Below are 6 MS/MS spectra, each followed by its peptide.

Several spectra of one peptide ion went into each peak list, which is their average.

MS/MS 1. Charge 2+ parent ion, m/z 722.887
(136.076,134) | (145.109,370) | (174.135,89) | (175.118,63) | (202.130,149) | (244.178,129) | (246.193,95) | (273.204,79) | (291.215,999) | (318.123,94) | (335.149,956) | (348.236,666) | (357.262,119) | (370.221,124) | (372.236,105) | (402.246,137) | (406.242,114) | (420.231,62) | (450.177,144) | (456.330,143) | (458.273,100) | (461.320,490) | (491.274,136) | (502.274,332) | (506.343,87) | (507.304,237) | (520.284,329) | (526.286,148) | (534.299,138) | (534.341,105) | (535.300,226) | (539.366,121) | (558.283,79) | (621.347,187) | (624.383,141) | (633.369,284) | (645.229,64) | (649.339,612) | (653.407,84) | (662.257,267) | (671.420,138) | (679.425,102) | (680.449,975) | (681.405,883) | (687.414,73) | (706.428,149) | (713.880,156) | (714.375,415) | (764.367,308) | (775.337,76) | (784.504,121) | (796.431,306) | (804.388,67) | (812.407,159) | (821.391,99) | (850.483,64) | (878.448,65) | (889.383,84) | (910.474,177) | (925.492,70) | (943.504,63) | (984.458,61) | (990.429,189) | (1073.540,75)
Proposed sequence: [+144.1021]-GVSNFYINDK[+144.1021]
Chance of being right: 99%
Chemical formula: C60[13C]6H101N15[15N]2O19
Explained intensity: 36%
Labelled peaks:
(136.076,134) = immonium Y | (145.109,370) = tag ion | (174.135,89) = a1 | (175.118,63) = n/a | (202.130,149) = b1 | (244.178,129) = n/a | (246.193,95) = n/a | (273.204,79) = a2 | (291.215,999) = y1 | (318.123,94) = n/a | (335.149,956) = n/a | (348.236,666) = n/a | (357.262,119) = n/a | (370.221,124) = b3-H2O | (372.236,105) = n/a | (402.246,137) = n/a | (406.242,114) = y2 | (420.231,62) = n/a | (450.177,144) = n/a | (456.330,143) = n/a | (458.273,100) = n/a | (461.320,490) = n/a | (491.274,136) = n/a | (502.274,332) = b4 | (506.343,87) = n/a | (507.304,237) = n/a | (520.284,329) = y3 | (526.286,148) = n/a | (534.299,138) = n/a | (534.341,105) = n/a | (535.300,226) = n/a | (539.366,121) = n/a | (558.283,79) = n/a | (621.347,187) = a5 | (624.383,141) = n/a | (633.369,284) = y4 | (645.229,64) = n/a | (649.339,612) = b5 | (653.407,84) = n/a | (662.257,267) = n/a | (671.420,138) = n/a | (679.425,102) = n/a | (680.449,975) = n/a | (681.405,883) = n/a | (687.414,73) = n/a | (706.428,149) = n/a | (713.880,156) = p-H2O(2+) | (714.375,415) = p-NH3(2+) | (764.367,308) = n/a | (775.337,76) = n/a | (784.504,121) = n/a | (796.431,306) = y5 | (804.388,67) = n/a | (812.407,159) = b6 | (821.391,99) = n/a | (850.483,64) = n/a | (878.448,65) = n/a | (889.383,84) = n/a | (910.474,177) = n/a | (925.492,70) = b7 | (943.504,63) = y6 | (984.458,61) = n/a | (990.429,189) = n/a | (1073.540,75) = n/a

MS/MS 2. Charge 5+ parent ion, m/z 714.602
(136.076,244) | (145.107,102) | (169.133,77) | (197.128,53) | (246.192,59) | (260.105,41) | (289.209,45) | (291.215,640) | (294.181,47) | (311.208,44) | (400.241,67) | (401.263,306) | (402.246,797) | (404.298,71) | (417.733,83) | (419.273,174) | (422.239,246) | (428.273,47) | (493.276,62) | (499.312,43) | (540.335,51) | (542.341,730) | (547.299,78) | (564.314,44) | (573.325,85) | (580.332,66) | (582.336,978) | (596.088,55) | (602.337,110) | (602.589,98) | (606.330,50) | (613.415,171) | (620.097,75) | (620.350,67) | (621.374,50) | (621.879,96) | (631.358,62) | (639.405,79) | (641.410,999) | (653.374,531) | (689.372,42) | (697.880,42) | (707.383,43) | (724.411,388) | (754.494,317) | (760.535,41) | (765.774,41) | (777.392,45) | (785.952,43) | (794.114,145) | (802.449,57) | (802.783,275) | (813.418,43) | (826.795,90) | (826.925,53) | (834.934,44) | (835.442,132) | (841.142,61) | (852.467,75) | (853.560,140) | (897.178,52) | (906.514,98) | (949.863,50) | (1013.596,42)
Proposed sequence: [+144.1021]-LLGNVLVC[+57.0215]VLAHHFGK[+144.1021]EFTPPVQAAYQK[+144.1021]
Chance of being right: 99%
Chemical formula: C158[13C]9H262N41[15N]3O40S
Explained intensity: 77%
Labelled peaks:
(136.076,244) = immonium Y | (145.107,102) = tag ion | (169.133,77) = PV-CO internal | (197.128,53) = PV internal | (246.192,59) = n/a | (260.105,41) = VC[+57.0215] internal | (289.209,45) = n/a | (291.215,640) = y1 | (294.181,47) = PPV internal | (311.208,44) = n/a | (400.241,67) = n/a | (401.263,306) = y2-H2O | (402.246,797) = y2-NH3 | (404.298,71) = n/a | (417.733,83) = n/a | (419.273,174) = y2 | (422.239,246) = PPVQ internal | (428.273,47) = n/a | (493.276,62) = PPVQA internal | (499.312,43) = n/a | (540.335,51) = n/a | (542.341,730) = b4 | (547.299,78) = n/a | (564.314,44) = PPVQAA internal | (573.325,85) = y9(2+) | (580.332,66) = n/a | (582.336,978) = y3 | (596.088,55) = n/a | (602.337,110) = n/a | (602.589,98) = n/a | (606.330,50) = FGK[+144.1021]E internal | (613.415,171) = a5 | (620.097,75) = n/a | (620.350,67) = n/a | (621.374,50) = n/a | (621.879,96) = n/a | (631.358,62) = n/a | (639.405,79) = n/a | (641.410,999) = b5 | (653.374,531) = y4 | (689.372,42) = n/a | (697.880,42) = n/a | (707.383,43) = y5-NH3 | (724.411,388) = y5 | (754.494,317) = b6 | (760.535,41) = n/a | (765.774,41) = n/a | (777.392,45) = n/a | (785.952,43) = b13(2+) | (794.114,145) = n/a | (802.449,57) = n/a | (802.783,275) = n/a | (813.418,43) = n/a | (826.795,90) = n/a | (826.925,53) = n/a | (834.934,44) = n/a | (835.442,132) = y6-NH3 | (841.142,61) = b20(3+) | (852.467,75) = y6 | (853.560,140) = b7 | (897.178,52) = n/a | (906.514,98) = b22(3+) | (949.863,50) = n/a | (1013.596,42) = b8

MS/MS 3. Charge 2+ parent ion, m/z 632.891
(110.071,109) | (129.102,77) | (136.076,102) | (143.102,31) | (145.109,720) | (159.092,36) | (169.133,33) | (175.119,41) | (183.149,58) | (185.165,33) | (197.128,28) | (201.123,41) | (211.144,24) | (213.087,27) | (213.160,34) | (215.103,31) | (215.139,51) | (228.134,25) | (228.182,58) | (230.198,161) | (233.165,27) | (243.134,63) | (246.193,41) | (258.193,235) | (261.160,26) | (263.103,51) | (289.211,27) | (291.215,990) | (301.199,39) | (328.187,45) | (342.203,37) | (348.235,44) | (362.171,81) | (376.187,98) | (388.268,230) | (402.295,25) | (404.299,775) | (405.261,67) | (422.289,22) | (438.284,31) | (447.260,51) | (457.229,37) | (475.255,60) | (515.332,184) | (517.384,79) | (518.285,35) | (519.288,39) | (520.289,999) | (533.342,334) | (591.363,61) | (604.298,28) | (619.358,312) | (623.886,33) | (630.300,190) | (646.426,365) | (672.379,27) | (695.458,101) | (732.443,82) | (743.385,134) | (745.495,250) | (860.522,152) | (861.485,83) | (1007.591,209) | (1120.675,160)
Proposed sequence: [+144.1021]-LFDVIELK[+144.1021]
Chance of being right: 99%
Chemical formula: C55[13C]6H101N11[15N]2O15
Explained intensity: 75%
Labelled peaks:
(110.071,109) = n/a | (129.102,77) = n/a | (136.076,102) = n/a | (143.102,31) = n/a | (145.109,720) = tag ion | (159.092,36) = n/a | (169.133,33) = n/a | (175.119,41) = n/a | (183.149,58) = n/a | (185.165,33) = VI-CO internal | (197.128,28) = n/a | (201.123,41) = n/a | (211.144,24) = n/a | (213.087,27) = n/a | (213.160,34) = VI internal | (215.103,31) = DV internal | (215.139,51) = IE-CO internal | (228.134,25) = n/a | (228.182,58) = n/a | (230.198,161) = a1 | (233.165,27) = n/a | (243.134,63) = IE internal | (246.193,41) = n/a | (258.193,235) = b1 | (261.160,26) = n/a | (263.103,51) = FD internal | (289.211,27) = n/a | (291.215,990) = y1 | (301.199,39) = n/a | (328.187,45) = DVI internal | (342.203,37) = VIE internal | (348.235,44) = n/a | (362.171,81) = FDV internal | (376.187,98) = n/a | (388.268,230) = n/a | (402.295,25) = n/a | (404.299,775) = y2 | (405.261,67) = b2 | (422.289,22) = n/a | (438.284,31) = n/a | (447.260,51) = n/a | (457.229,37) = DVIE internal | (475.255,60) = FDVI internal | (515.332,184) = y3-H2O | (517.384,79) = n/a | (518.285,35) = n/a | (519.288,39) = n/a | (520.289,999) = b3 | (533.342,334) = y3 | (591.363,61) = a4 | (604.298,28) = n/a | (619.358,312) = b4 | (623.886,33) = p-H2O(2+) | (630.300,190) = n/a | (646.426,365) = y4 | (672.379,27) = n/a | (695.458,101) = n/a | (732.443,82) = b5 | (743.385,134) = n/a | (745.495,250) = y5 | (860.522,152) = y6 | (861.485,83) = b6 | (1007.591,209) = y7 | (1120.675,160) = n/a

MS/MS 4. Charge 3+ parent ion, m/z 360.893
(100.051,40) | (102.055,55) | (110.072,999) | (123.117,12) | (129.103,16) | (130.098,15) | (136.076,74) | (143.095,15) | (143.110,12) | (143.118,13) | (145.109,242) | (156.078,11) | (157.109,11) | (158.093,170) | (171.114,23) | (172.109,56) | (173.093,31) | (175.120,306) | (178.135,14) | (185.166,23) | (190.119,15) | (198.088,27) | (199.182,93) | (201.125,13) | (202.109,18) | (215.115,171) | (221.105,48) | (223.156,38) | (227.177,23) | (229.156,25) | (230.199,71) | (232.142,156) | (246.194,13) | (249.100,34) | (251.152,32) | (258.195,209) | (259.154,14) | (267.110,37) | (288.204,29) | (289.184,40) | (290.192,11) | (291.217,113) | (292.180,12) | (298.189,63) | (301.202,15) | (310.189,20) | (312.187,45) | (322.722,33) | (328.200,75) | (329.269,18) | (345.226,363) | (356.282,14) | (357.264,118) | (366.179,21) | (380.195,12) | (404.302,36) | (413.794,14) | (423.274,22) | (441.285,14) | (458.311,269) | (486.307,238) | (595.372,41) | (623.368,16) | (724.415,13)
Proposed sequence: [+144.1021]-IVEHLLGR
Chance of being right: 99%
Chemical formula: C46[13C]3H85N14[15N]O12
Explained intensity: 82%
Labelled peaks:
(100.051,40) = n/a | (102.055,55) = immonium E | (110.072,999) = immonium H | (123.117,12) = n/a | (129.103,16) = n/a | (130.098,15) = n/a | (136.076,74) = n/a | (143.095,15) = n/a | (143.110,12) = n/a | (143.118,13) = LG-CO internal | (145.109,242) = tag ion | (156.078,11) = n/a | (157.109,11) = y1-H2O | (158.093,170) = y1-NH3 | (171.114,23) = LG internal | (172.109,56) = n/a | (173.093,31) = n/a | (175.120,306) = y1 | (178.135,14) = n/a | (185.166,23) = n/a | (190.119,15) = n/a | (198.088,27) = n/a | (199.182,93) = LL-CO internal | (201.125,13) = n/a | (202.109,18) = n/a | (215.115,171) = y2-NH3 | (221.105,48) = n/a | (223.156,38) = HL-CO internal | (227.177,23) = LL internal | (229.156,25) = n/a | (230.199,71) = a1 | (232.142,156) = y2 | (246.194,13) = n/a | (249.100,34) = EH-H2O internal | (251.152,32) = HL internal | (258.195,209) = b1 | (259.154,14) = n/a | (267.110,37) = EH internal | (288.204,29) = n/a | (289.184,40) = n/a | (290.192,11) = n/a | (291.217,113) = n/a | (292.180,12) = n/a | (298.189,63) = y5(2+) | (301.202,15) = n/a | (310.189,20) = n/a | (312.187,45) = b4(2+) | (322.722,33) = n/a | (328.200,75) = y3-NH3 | (329.269,18) = a2 | (345.226,363) = y3 | (356.282,14) = n/a | (357.264,118) = b2 | (366.179,21) = VEH internal | (380.195,12) = EHL internal | (404.302,36) = n/a | (413.794,14) = n/a | (423.274,22) = n/a | (441.285,14) = y4-NH3 | (458.311,269) = y4 | (486.307,238) = b3 | (595.372,41) = y5 | (623.368,16) = b4 | (724.415,13) = y6

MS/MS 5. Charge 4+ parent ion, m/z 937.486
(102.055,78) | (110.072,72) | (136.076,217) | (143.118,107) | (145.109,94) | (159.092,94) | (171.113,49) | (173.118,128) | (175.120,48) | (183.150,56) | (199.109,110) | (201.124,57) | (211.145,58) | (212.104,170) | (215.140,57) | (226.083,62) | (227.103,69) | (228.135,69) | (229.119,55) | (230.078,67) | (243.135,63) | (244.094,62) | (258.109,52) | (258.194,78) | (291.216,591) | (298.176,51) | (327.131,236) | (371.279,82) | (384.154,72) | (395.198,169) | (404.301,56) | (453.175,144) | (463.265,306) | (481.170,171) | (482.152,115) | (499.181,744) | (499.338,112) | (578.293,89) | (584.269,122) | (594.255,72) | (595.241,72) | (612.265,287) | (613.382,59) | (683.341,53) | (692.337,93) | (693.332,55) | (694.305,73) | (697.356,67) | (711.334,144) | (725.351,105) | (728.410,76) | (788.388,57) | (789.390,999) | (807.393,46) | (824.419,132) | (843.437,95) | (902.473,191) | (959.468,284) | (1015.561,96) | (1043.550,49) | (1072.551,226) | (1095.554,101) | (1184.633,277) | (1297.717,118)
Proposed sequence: [+144.1021]-IIQNDDDIIIPNDGDIVIPNDGDIIIPNDGDK[+144.1021]
Chance of being right: 90%
Chemical formula: C157[13C]6H264N40[15N]2O58
Explained intensity: 56%
Labelled peaks:
(102.055,78) = n/a | (110.072,72) = n/a | (136.076,217) = n/a | (143.118,107) = n/a | (145.109,94) = tag ion | (159.092,94) = n/a | (171.113,49) = n/a | (173.118,128) = n/a | (175.120,48) = n/a | (183.150,56) = n/a | (199.109,110) = n/a | (201.124,57) = n/a | (211.145,58) = n/a | (212.104,170) = n/a | (215.140,57) = n/a | (226.083,62) = n/a | (227.103,69) = n/a | (228.135,69) = n/a | (229.119,55) = n/a | (230.078,67) = n/a | (243.135,63) = n/a | (244.094,62) = n/a | (258.109,52) = n/a | (258.194,78) = b1 | (291.216,591) = y1 | (298.176,51) = n/a | (327.131,236) = PND internal | (371.279,82) = b2 | (384.154,72) = PNDG internal | (395.198,169) = y6(2+) | (404.301,56) = n/a | (453.175,144) = n/a | (463.265,306) = y3 | (481.170,171) = n/a | (482.152,115) = n/a | (499.181,744) = PNDGD internal | (499.338,112) = b3 | (578.293,89) = y4 | (584.269,122) = n/a | (594.255,72) = n/a | (595.241,72) = n/a | (612.265,287) = PNDGDI internal | (613.382,59) = b4 | (683.341,53) = n/a | (692.337,93) = y5 | (693.332,55) = y5 iso1 | (694.305,73) = n/a | (697.356,67) = n/a | (711.334,144) = n/a | (725.351,105) = n/a | (728.410,76) = b5 | (788.388,57) = n/a | (789.390,999) = y6 | (807.393,46) = n/a | (824.419,132) = n/a | (843.437,95) = b6 | (902.473,191) = y7 | (959.468,284) = n/a | (1015.561,96) = y8 | (1043.550,49) = n/a | (1072.551,226) = n/a | (1095.554,101) = n/a | (1184.633,277) = b9 | (1297.717,118) = b10

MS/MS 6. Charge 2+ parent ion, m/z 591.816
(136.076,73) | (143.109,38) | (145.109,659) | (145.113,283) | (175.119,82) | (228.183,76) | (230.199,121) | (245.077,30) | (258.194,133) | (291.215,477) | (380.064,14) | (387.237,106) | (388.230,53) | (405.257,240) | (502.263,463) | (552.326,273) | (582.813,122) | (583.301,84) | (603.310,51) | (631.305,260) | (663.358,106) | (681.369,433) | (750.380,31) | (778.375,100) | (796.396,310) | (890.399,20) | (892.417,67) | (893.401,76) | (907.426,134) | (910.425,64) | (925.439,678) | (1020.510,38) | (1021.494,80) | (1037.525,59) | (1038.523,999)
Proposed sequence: [+144.1021]-IEDEFNK[+144.1021]
Chance of being right: 99%
Chemical formula: C47[13C]6H83N11[15N]2O17
Explained intensity: 72%
Labelled peaks:
(136.076,73) = n/a | (143.109,38) = n/a | (145.109,659) = tag ion | (145.113,283) = n/a | (175.119,82) = n/a | (228.183,76) = n/a | (230.199,121) = a1 | (245.077,30) = ED internal | (258.194,133) = b1 | (291.215,477) = y1 | (380.064,14) = n/a | (387.237,106) = b2 | (388.230,53) = y2-NH3 | (405.257,240) = y2 | (502.263,463) = b3 | (552.326,273) = y3 | (582.813,122) = p-H2O(2+) | (583.301,84) = p-NH3(2+) | (603.310,51) = a4 | (631.305,260) = b4 | (663.358,106) = y4-H2O | (681.369,433) = y4 | (750.380,31) = a5 | (778.375,100) = b5 | (796.396,310) = y5 | (890.399,20) = n/a | (892.417,67) = b6 | (893.401,76) = n/a | (907.426,134) = y6-H2O | (910.425,64) = n/a | (925.439,678) = y6 | (1020.510,38) = n/a | (1021.494,80) = n/a | (1037.525,59) = n/a | (1038.523,999) = n/a

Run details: Taxonomy: Plasmodium falciparum. Fragmentation was carried out by HCD.